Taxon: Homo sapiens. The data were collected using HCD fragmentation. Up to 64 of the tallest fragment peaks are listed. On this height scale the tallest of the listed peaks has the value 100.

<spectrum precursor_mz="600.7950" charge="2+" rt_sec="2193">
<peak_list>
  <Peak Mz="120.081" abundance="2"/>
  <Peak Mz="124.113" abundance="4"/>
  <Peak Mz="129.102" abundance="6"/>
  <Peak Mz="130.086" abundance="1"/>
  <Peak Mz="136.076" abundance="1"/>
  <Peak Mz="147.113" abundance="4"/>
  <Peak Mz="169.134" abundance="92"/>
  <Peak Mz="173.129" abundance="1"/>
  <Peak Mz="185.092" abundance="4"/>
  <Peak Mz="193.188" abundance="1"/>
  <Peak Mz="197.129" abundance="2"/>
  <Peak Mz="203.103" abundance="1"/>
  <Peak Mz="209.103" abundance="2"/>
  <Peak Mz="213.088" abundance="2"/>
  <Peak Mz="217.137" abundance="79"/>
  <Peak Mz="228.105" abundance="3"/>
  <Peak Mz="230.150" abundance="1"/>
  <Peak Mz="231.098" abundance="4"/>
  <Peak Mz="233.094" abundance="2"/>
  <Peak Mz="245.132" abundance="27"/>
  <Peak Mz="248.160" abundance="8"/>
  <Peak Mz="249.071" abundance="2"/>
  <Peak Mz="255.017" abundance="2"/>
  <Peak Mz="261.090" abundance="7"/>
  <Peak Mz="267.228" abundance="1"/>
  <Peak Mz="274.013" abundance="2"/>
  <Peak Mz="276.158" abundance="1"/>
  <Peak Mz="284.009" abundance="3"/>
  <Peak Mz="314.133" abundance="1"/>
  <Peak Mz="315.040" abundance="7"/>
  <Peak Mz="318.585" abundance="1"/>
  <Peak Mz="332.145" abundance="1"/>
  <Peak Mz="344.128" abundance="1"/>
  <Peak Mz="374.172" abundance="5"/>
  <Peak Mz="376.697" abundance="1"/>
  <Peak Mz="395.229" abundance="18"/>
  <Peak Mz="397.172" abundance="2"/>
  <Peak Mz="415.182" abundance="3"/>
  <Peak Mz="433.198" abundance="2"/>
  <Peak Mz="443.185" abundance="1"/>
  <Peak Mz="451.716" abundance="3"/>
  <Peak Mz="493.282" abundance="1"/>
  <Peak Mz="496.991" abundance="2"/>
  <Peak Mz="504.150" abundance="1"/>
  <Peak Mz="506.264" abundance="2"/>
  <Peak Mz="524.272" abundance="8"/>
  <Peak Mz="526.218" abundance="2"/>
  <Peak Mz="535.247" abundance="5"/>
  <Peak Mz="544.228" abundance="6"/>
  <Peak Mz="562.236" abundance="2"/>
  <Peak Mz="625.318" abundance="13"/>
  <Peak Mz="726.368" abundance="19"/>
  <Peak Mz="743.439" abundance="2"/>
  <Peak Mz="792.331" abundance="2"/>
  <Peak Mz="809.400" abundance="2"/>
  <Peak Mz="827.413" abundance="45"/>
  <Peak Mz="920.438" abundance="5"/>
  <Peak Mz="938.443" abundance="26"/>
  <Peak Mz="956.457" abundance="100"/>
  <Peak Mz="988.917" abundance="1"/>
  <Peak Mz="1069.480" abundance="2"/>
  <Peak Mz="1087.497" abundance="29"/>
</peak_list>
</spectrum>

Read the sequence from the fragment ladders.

Precursor: m/z 600.7950; charge: 2+; neutral mass: 1199.575 Da.

y ions: C-terminus first, starting mass water plus a proton (19.018):
y1 147.113: +128.095 = K
y2 248.160: +101.047 = T
y3 395.229: +147.069 = F
y4 524.272: +129.043 = E
y5 625.318: +101.046 = T
y6 726.368: +101.050 = T
y7 827.413: +101.045 = T
y8 956.457: +129.044 = E
y9 1087.497: +131.040 = M
Remainder from the last y ion to MH+: 113.09 = L/I

b ions, from the N-terminus, starting at a proton (1.007):
b2 245.132: +244.125 = possibly F + P, or L/I + M
b3 374.172: +129.040 = E

LMETTTEFTK matches; calculated mass 1199.574 Da. The mass differences alone cannot distinguish L from I.

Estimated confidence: 0.99
Identified fragments: 120.081 -> F immonium | 129.102 -> y1-H2O | 130.086 -> y1-NH3 | 147.113 -> y1 | 185.092 -> TT-H2O internal | 203.103 -> TT internal | 213.088 -> ET-H2O internal | 217.137 -> a2 | 230.150 -> y2-H2O | 231.098 -> ET internal | 233.094 -> ME-CO internal | 245.132 -> b2 | 248.160 -> y2 | 261.090 -> ME internal | 314.133 -> ETT-H2O internal | 332.145 -> ETT internal | 374.172 -> b3 | 395.229 -> y3 | 506.264 -> y4-H2O | 524.272 -> y4 | 535.247 -> y9-H2O++ | 625.318 -> y5 | 726.368 -> y6 | 809.400 -> y7-H2O | 827.413 -> y7 | 938.443 -> y8-H2O | 956.457 -> y8 | 1069.480 -> y9-H2O | 1087.497 -> y9